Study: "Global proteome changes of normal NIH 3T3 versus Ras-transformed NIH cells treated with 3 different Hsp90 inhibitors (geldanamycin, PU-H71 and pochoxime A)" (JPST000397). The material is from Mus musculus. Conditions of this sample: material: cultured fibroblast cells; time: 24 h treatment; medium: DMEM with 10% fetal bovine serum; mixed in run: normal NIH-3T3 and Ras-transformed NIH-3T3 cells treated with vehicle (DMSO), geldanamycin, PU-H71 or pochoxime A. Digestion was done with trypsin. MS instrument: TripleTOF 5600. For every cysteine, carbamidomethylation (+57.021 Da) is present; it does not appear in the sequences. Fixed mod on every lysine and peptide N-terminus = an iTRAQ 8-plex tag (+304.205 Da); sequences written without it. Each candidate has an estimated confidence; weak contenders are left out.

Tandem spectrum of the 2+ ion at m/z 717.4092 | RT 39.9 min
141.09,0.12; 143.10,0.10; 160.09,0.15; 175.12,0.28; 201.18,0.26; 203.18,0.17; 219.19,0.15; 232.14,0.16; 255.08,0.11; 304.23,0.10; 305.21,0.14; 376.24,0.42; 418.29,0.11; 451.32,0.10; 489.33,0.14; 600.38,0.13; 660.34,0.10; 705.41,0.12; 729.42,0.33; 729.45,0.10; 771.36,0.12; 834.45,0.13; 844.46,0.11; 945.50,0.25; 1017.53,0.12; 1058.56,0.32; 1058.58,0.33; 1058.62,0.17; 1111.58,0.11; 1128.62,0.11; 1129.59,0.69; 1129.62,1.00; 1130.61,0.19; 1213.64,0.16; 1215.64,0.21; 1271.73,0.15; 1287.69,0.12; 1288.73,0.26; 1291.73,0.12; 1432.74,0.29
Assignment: ALTDELAALGR [99%]
Explained intensity: 31%
Bond coverage: 7 of 10
Neutral mass: 1432.804 Da
What each peak is:
| m/z | ion |
|---|---|
| 175.12 | y1 |
| 232.14 | y2 |
| 600.38 | y6 |
| 729.42 | y7 |
| 844.46 | y8 |
| 945.50 | y9 |
| 1058.58 | y10 |
| 376.24 | b1 |
| 489.33 | b2 |
| 705.41 | b4 |
| 834.45 | b5 |
| 305.21 | whole tag |